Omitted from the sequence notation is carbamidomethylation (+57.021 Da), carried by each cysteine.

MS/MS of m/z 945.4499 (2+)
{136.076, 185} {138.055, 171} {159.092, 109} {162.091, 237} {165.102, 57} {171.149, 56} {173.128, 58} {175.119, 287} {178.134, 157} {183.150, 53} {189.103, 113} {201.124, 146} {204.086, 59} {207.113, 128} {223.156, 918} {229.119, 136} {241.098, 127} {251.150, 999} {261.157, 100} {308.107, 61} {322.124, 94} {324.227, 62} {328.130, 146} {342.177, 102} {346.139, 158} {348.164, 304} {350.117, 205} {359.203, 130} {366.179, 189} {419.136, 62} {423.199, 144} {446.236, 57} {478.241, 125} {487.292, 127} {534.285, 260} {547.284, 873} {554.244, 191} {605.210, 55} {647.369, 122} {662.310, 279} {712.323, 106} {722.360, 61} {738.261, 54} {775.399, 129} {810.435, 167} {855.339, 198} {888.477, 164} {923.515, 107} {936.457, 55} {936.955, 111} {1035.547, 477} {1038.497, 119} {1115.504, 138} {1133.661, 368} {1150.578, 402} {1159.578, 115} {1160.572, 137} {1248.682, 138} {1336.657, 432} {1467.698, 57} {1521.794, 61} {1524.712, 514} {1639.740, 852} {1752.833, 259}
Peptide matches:
1. HLDGMWDFLIDTSPSR - 99%
Mods: none
Chemical formula: C84H124N22O26S
Monoisotopic mass: 1888.8778 Da
Bond coverage: 14 of 15
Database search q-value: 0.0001
Stretches of unproven order: P14-S15
Fragment assignments: 159.092 imm(W) | 175.119 y1 | 201.124 int. LD-CO | 223.156 a2 | 229.119 int. LD | 251.150 b2 | 342.177 y3-NH3 | 348.164 b3-H2O | 359.203 y3 | 366.179 b3 | 423.199 b4 | 446.236 y4 | 547.284 y5 | 554.244 b5 | 662.310 y6 | 775.399 y7 | 855.339 b7 | 888.477 y8 | 1035.547 y9 | 1115.504 b9 | 1150.578 y10 | 1336.657 y11 | 1467.698 y12 | 1524.712 y13 | 1639.740 y14 | 1752.833 y15

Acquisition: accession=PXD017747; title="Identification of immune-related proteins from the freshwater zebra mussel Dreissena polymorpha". Taxon: Dreissena polymorpha. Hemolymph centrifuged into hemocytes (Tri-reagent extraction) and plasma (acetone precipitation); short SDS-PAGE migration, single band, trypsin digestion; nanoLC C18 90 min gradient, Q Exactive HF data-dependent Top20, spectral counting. Digestion enzyme: trypsin. Acquired on Q Exactive HF.